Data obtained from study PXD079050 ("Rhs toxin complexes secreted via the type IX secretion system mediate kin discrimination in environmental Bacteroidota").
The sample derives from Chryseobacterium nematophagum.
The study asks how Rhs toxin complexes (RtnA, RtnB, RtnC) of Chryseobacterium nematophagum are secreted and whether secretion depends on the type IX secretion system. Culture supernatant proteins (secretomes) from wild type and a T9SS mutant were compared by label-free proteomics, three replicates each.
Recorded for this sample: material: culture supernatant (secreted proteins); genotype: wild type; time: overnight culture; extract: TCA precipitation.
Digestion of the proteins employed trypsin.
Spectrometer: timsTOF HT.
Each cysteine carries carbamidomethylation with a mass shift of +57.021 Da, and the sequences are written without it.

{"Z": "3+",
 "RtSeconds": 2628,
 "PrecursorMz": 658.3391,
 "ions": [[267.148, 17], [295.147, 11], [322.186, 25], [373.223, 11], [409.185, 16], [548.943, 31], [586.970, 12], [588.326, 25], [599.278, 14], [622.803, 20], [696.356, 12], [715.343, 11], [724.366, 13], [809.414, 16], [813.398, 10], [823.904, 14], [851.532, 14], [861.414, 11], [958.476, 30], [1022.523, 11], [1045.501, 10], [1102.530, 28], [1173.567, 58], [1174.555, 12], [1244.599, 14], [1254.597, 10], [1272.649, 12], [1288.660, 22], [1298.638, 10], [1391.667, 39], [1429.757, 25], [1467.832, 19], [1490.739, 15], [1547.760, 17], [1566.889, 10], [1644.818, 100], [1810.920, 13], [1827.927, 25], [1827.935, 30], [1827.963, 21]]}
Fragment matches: 588.326 is y4, 1045.501 is y8, 1102.530 is y9 +G, 1173.567 is y10 +A, 1244.599 is y11 +A, 622.803 is y11^2, 1391.667 is y12 +F, 1490.739 is y13 +V, 1547.760 is y14 +G, 1644.818 is y15 +P, 548.943 is y15^3, 813.398 is y6-18, 809.414 is b16-18^2
Ranking:
1) TNLPGVFAAGDVQDHIYR (confidence 0.99)
Mods: none
Formula: C88H133N25O27
Calculated mass: 1971.9803 Da
Backbone bonds with an ion: 9 of 17
From protein: Thioredoxin reductase (trxB, A0A3M7TGU9)